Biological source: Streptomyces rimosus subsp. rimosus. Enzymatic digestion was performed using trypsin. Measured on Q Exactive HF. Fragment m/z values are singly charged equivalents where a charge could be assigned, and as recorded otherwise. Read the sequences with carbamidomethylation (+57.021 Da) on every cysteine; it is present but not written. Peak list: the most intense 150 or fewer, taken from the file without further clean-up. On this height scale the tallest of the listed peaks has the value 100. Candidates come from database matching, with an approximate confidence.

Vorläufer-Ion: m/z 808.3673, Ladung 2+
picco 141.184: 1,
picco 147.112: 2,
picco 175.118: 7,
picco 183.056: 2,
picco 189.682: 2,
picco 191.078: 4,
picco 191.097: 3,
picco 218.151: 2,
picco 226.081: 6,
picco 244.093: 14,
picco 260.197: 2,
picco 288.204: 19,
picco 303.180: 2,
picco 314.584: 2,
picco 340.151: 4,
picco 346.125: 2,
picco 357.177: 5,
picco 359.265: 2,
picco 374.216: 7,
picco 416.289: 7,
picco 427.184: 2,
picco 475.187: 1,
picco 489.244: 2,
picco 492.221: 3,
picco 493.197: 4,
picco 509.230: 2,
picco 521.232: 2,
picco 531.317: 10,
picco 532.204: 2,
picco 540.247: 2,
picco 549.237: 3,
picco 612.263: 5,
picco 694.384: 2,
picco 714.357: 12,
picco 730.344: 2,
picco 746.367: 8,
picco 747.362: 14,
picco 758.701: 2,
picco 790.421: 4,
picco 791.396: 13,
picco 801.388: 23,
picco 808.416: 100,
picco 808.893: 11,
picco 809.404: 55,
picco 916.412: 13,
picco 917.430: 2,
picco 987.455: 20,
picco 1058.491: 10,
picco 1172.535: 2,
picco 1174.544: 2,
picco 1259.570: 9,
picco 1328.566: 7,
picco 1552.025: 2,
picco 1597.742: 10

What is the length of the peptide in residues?
Length: 15 residues.

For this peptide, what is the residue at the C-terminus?
Arginine, i.e. R.

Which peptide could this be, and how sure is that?
QDLSNAADSPQDAQR
Estimated confidence: confident, 99%

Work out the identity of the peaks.
y1 175.118
b2-H2O 226.081
b2 244.093
y2 303.180
b3-NH3 340.151
b3 357.177
y3 374.216
b4-NH3 427.184
y4 489.244
y10-NH3++ 521.232
b5-H2O 540.247
b6-NH3 612.263
y6 714.357
y7 801.388
y8 916.412
y9 987.455
y10 1058.491
y11 1172.535
y12 1259.570

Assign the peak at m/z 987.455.
That's y9 at m/z 987.455, in other words the last 9 residues (ADSPQDAQR), charge 1+.